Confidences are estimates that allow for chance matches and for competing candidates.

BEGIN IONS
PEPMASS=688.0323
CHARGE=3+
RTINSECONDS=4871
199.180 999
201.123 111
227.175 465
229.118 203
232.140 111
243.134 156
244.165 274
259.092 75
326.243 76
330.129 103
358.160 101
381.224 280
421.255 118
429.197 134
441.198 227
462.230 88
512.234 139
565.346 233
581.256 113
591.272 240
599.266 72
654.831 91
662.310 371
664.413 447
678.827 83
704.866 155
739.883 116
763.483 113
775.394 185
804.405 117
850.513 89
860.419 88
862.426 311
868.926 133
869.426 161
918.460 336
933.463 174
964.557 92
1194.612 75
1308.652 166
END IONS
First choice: LIVEEAVNDDNSVVALHPK
Chance of being right: 99%
Lower-ranked matches: none found
Chemical formula: C90H148N24O31
Calculated mass: 2061.0742 Da
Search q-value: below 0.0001
Protein: Uncharacterized protein (CHLRE_06g269950v5, A8HW56)
Stretches of unproven order: A6-V7, A15-L16, P18-K19
Ions assigned: a2 (199.180) | internal-VE-28 (201.123) | b2 (227.175) | internal-VE (229.118) | y2 (244.165) | internal-EE (259.092) | b3 (326.243) | internal-EEA (330.129) | internal-VEE (358.160) | y3 (381.224) | internal-VALH (421.255) | internal-VEEA (429.197) | y5 (565.346) | y12(2+) (654.831) | y6 (664.413) | y14(2+) (739.883) | y7 (763.483) | y15(2+) (804.405) | y8 (850.513) | y16-17(2+) (860.419) | y16(2+) (868.926) | y16(2+)+i (869.426) | y17(2+) (918.460) | y9 (964.557) | y11 (1194.612) | y12 (1308.652)

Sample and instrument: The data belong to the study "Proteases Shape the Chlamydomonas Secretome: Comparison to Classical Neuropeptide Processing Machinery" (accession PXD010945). The specimen is from Chlamydomonas reinhardtii. Cleavage enzyme: trypsin. Run on Orbitrap Fusion.